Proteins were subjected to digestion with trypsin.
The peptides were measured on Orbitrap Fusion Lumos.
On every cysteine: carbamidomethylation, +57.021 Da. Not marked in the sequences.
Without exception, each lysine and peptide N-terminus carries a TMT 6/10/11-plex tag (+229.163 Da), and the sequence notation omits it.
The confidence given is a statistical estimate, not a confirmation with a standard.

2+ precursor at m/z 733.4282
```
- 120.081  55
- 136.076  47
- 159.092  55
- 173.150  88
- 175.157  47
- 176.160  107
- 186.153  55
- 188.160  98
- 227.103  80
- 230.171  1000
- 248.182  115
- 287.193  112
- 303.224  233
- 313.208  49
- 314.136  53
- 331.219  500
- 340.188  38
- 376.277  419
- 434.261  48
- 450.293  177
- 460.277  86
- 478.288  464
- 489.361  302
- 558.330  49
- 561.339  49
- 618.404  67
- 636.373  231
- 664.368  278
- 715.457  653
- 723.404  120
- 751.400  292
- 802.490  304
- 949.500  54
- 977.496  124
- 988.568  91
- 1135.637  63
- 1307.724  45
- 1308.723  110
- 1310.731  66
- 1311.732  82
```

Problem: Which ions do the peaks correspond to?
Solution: 376.277: y1+; 489.361: y2+; 618.404: y3+; 715.457: y4+; 802.490: y5+; 988.568: y6+; 1135.637: y7+; 331.219: b1+; 478.288: b2+; 664.368: b3+; 751.400: b4+; 977.496: b6+; 460.277: b2-H2O+; 303.224: a1+; 450.293: a2+; 636.373: a3+; 723.404: a4+; 949.500: a6+; 227.103: internal PE; 314.136: internal SPE; 340.188: internal PEL; 120.081: immonium F; 159.092: immonium W; 230.171: tag ion

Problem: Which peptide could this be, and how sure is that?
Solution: TFWSPELK
Estimated confidence: very strong

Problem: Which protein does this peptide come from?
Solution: ERC protein 2 (Erc2, Q6PH08), residues 184 to 191; number of other genes with the same peptide: 1.

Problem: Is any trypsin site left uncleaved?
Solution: Count: 0.

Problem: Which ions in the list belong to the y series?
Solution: y1, y2, y3, y4, y5, y6 and y7.